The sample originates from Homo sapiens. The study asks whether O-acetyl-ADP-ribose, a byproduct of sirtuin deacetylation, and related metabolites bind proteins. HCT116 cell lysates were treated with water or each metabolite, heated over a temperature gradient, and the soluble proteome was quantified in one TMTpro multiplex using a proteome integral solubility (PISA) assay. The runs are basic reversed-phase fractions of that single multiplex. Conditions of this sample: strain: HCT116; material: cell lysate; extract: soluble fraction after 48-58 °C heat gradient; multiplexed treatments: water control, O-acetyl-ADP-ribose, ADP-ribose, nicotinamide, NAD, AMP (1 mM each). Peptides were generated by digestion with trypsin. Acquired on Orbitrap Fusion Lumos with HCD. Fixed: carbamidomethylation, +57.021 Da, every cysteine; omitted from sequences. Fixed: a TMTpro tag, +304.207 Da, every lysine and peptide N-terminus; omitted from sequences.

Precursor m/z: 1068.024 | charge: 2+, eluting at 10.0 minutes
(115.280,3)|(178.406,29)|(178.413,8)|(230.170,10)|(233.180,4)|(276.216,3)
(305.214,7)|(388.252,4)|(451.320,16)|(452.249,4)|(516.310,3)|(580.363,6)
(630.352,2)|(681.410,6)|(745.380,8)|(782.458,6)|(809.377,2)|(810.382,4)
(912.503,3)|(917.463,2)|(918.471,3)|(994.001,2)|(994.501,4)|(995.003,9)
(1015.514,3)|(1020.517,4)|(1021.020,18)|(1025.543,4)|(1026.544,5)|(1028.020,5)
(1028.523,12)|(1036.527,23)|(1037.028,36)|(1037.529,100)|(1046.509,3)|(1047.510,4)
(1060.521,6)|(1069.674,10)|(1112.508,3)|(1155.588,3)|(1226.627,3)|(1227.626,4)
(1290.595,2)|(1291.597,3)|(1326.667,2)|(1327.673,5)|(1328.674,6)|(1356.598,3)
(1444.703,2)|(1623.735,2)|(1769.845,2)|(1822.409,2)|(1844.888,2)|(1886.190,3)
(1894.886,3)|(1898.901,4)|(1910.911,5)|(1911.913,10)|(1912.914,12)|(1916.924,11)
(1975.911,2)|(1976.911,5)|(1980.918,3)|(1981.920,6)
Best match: M[Oxidation]QNDTAENETTEK
Estimated confidence: probable
Modified residues: oxidation on M1; Formula: C74[13C]14H145N19[15N]4O35S; Calculated monoisotopic mass: 2134.0345 Da; Matched intensity: 16%; Backbone bonds with an ion: 7 of 12; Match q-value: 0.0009; Protein: Caldesmon (CALD1, Q05682); Protein's organism: Homo sapiens; Observed mass: 2134.033 Da
Assignments:
(115.280,3) "?"|(178.406,29) "?"|(178.413,8) "?"|(230.170,10) "?"|(233.180,4) "?"|(276.216,3) "?"
(305.214,7) "tag ion"|(388.252,4) "?"|(451.320,16) "y1"|(452.249,4) "b1"|(516.310,3) "b2-CH4SO"|(580.363,6) "y2"
(630.352,2) "b3-CH4SO"|(681.410,6) "y3"|(745.380,8) "b4-CH4SO"|(782.458,6) "y4"|(809.377,2) "b4"|(810.382,4) "?"
(912.503,3) "?"|(917.463,2) "b6-CH4SO"|(918.471,3) "b6-CH4SO 13C"|(994.001,2) "?"|(994.501,4) "?"|(995.003,9) "?"
(1015.514,3) "?"|(1020.517,4) "?"|(1021.020,18) "?"|(1025.543,4) "y6"|(1026.544,5) "y6 13C"|(1028.020,5) "?"
(1028.523,12) "?"|(1036.527,23) "?"|(1037.028,36) "?"|(1037.529,100) "?"|(1046.509,3) "b7-CH4SO"|(1047.510,4) "?"
(1060.521,6) "?"|(1069.674,10) "?"|(1112.508,3) "?"|(1155.588,3) "?"|(1226.627,3) "?"|(1227.626,4) "?"
(1290.595,2) "?"|(1291.597,3) "?"|(1326.667,2) "y9"|(1327.673,5) "?"|(1328.674,6) "?"|(1356.598,3) "?"
(1444.703,2) "?"|(1623.735,2) "?"|(1769.845,2) "?"|(1822.409,2) "?"|(1844.888,2) "?"|(1886.190,3) "?"
(1894.886,3) "?"|(1898.901,4) "?"|(1910.911,5) "?"|(1911.913,10) "?"|(1912.914,12) "?"|(1916.924,11) "?"
(1975.911,2) "?"|(1976.911,5) "?"|(1980.918,3) "?"|(1981.920,6) "?"